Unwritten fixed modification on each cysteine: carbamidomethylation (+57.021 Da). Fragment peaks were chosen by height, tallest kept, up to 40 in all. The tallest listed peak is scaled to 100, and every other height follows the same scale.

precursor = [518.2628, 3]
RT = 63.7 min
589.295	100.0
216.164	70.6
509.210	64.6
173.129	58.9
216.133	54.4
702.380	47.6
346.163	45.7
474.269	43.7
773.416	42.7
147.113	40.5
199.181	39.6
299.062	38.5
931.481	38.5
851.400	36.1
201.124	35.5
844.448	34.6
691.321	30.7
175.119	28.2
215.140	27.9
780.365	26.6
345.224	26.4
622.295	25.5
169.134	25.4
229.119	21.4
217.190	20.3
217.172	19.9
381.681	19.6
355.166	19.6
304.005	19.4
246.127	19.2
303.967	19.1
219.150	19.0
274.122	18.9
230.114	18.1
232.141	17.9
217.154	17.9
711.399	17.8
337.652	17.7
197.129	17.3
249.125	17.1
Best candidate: HDQQLSAALDELGR
Probability correct: 0.99
Other contenders: none found
Molecular formula: C64H105N21O24
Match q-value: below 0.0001
Taxon: Bos taurus
Observed mass: 1551.767 Da
Fragment ions:
589.295	100.0 = y5
216.164	70.6 = ?
509.210	64.6 = b4
173.129	58.9 = int(LS-CO)
216.133	54.4 = ?
702.380	47.6 = y6
346.163	45.7 = b6-H2O++
474.269	43.7 = y4
773.416	42.7 = y7
147.113	40.5 = ?
199.181	39.6 = ?
299.062	38.5 = ?
931.481	38.5 = y9
851.400	36.1 = b8
201.124	35.5 = int(LS)
844.448	34.6 = y8
691.321	30.7 = b6-H2O
175.119	28.2 = y1
215.140	27.9 = ?
780.365	26.6 = b7
345.224	26.4 = y3
622.295	25.5 = b5
169.134	25.4 = ?
229.119	21.4 = int(LD)
217.190	20.3 = ?
217.172	19.9 = ?
381.681	19.6 = b7-H2O++
355.166	19.6 = b6++
304.005	19.4 = ?
246.127	19.2 = ?
303.967	19.1 = ?
219.150	19.0 = ?
274.122	18.9 = ?
230.114	18.1 = int(SAA)
232.141	17.9 = y2
217.154	17.9 = ?
711.399	17.8 = ?
337.652	17.7 = ?
197.129	17.3 = ?
249.125	17.1 = ?

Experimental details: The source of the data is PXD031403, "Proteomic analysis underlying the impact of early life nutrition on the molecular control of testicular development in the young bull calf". The sample derives from Bos taurus. Experimental condition: material: testes parenchyma. Protein cleavage by trypsin. Spectra were acquired by HCD fragmentation; the instrument was Q Exactive.